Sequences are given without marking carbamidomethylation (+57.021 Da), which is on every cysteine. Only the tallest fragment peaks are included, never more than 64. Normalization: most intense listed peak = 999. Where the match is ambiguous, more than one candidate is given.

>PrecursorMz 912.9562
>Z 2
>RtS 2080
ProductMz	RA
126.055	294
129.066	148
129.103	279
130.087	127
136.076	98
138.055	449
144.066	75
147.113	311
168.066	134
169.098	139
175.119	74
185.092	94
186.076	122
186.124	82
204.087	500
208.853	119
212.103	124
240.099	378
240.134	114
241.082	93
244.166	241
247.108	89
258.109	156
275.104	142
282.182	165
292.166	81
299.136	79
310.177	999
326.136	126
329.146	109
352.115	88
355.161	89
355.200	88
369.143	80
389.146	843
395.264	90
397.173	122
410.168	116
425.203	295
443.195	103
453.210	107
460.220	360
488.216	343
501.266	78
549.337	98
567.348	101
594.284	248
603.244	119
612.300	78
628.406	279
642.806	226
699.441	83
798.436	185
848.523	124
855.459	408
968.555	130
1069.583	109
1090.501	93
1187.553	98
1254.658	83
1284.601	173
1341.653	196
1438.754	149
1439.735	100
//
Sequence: EQEPSGGATLGPTVQEPK, 99%
Modified residues: none
Monoisotopic mass: 1823.8901 Da
Backbone bonds with an ion: 9 of 17
Protein: protein disulfide-isomerase (TMX3, A0ABI7X3V7)
Protein positions: 496-513
Precursor neutral mass: 1823.898 Da
Matched peaks: y1+ at 147.113 | y2+ at 244.166 | y4+ at 501.266 | y7+ at 798.436 | y8+ at 855.459 | y10+ at 1069.583 | y13+ at 1254.658 | y15+ at 1438.754 | b2+ at 258.109 | y1-H2O+ at 129.103 | y1-NH3+ at 130.087 | y3-H2O+ at 355.200 | b2-H2O+ at 240.099 | b2-NH3+ at 241.082 | b3-H2O+ at 369.143 | internal PSGG at 299.136 | internal QEP at 355.161

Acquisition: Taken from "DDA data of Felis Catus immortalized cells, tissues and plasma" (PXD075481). In terms of species, the sample is from Felis catus. Sample details: material: brain tissue; health: healthy. The peptides come from proteins digested with trypsin. Acquisition: HCD on Q Exactive HF.